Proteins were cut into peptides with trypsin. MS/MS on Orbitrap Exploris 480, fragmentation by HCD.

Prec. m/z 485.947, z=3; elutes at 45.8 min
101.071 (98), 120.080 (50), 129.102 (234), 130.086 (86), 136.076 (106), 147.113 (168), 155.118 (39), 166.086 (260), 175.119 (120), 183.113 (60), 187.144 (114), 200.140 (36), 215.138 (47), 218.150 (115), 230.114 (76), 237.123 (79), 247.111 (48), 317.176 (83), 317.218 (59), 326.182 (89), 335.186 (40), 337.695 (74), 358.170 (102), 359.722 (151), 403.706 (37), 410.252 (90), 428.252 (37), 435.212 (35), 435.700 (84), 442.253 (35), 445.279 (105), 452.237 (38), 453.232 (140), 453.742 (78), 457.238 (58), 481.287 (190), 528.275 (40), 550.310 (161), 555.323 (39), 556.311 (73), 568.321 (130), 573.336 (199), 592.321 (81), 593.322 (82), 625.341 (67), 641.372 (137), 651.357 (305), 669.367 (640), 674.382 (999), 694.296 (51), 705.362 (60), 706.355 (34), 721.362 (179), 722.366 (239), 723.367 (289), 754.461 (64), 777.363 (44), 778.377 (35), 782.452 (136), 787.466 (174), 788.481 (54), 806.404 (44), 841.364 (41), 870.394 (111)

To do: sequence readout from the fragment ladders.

Precursor record: m/z 485.947 | charge 3+ | neutral mass 1454.819 Da.

y fragments, read from the C-terminus, starting with one water and one proton (19.018):
y1 147.113: +128.095 = K
y2 218.150: +71.037 = A
y3 317.218: +99.068 = V
y4 445.279: +128.061 = Q
y5 573.336: +128.057 = Q
y6 674.382: +101.046 = T
y7 787.466: +113.084 = L/I
Mass difference, last y ion to MH+: 668.36 = a gap, left open

b ladder as read from the N-terminus, with a proton (1.007) as the base:
b 410.252: +409.245 = a gap, left open
b 481.287: +71.035 = A
b 568.321: +87.034 = S
b 669.367: +101.046 = T
b 782.452: +113.085 = L/I

Reading, N- to C-terminus: <409.245>ASTLTQQVAK (unresolved stretches are given as masses). Read L as L or I.

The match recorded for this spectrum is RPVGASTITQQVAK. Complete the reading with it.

Gap 409.245 -> RPVG (409.244)
Total: 1454.821 Da calculated, 1454.819 Da from the precursor.

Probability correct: 0.99
Identified fragments: 101.071 -> imm(Q); 129.102 -> y1-H2O; 130.086 -> y1-NH3; 147.113 -> y1; 187.144 -> int(TI-CO); 200.140 -> y2-H2O; 215.138 -> int(TI); 218.150 -> y2; 230.114 -> int(TQ); 317.218 -> y3; 326.182 -> b7-H2O²⁺; 335.186 -> b7²⁺; 337.695 -> y6²⁺; 358.170 -> int(TQQ); 410.252 -> b4; 428.252 -> y4-NH3; 442.253 -> b9²⁺; 445.279 -> y4; 457.238 -> int(TQQV); 481.287 -> b5; 550.310 -> b6-H2O; 556.311 -> y5-NH3; 568.321 -> b6; 573.336 -> y5; 593.322 -> y12-NH3²⁺; 641.372 -> a7; 651.357 -> b7-H2O; 669.367 -> b7; 674.382 -> y6; 754.461 -> a8; 782.452 -> b8; 787.466 -> y7